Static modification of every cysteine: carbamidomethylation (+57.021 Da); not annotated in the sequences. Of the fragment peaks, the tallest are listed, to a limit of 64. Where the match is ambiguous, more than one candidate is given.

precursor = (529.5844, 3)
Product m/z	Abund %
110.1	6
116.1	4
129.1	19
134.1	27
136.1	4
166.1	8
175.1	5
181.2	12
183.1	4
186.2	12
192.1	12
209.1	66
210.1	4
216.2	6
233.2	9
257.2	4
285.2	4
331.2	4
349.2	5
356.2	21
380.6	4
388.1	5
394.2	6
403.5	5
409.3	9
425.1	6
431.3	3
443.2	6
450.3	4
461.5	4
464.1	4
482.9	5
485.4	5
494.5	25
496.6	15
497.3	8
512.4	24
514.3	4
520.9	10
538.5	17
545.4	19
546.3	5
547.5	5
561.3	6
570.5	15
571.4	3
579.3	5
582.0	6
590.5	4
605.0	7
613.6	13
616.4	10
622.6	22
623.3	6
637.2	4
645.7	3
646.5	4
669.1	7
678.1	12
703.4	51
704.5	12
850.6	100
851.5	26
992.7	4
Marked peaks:
- y1-H2O, 116.1
- y1, 134.1
- Y immonium, 136.1
- b2, 186.2
- y2, 233.2
- b3-H2O, 331.2
- b3, 349.2
- y4-NH3, 431.3
- b4, 450.3
- b8++, 461.5
- b10++, 570.5
- b5, 579.3
- b11++, 613.6
- b12++, 678.1
- b9, 992.7
Best candidate: GKYTEKDVAM(+15.99)SQVD, probability 0.99
Formula: C66H107N17O26S
Calculated mass: 1585.7294 Da
Precursor error: +1.2 ppm
Share of listed intensity explained: 17%
Bond coverage: 10 of 13
Source protein: Ribosomal protein RPL26 (RPL26, A0A125YI80)
Position in protein: 128-141
Neutral mass: 1585.731 Da

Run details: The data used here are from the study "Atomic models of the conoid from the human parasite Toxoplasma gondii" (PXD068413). The sample derives from Toxoplasma gondii. Isolated conoid preparation run on 12% Bis-Tris SDS-PAGE, lanes cut into three sections and pooled, in-gel trypsin digestion; 2 h gradient on C18 CSH nanocolumn, Orbitrap Eclipse OT-IT-HCD. Digest: trypsin. Instrument for these spectra: Orbitrap Eclipse. MS2 resolution: low (0.5 m/z tolerance).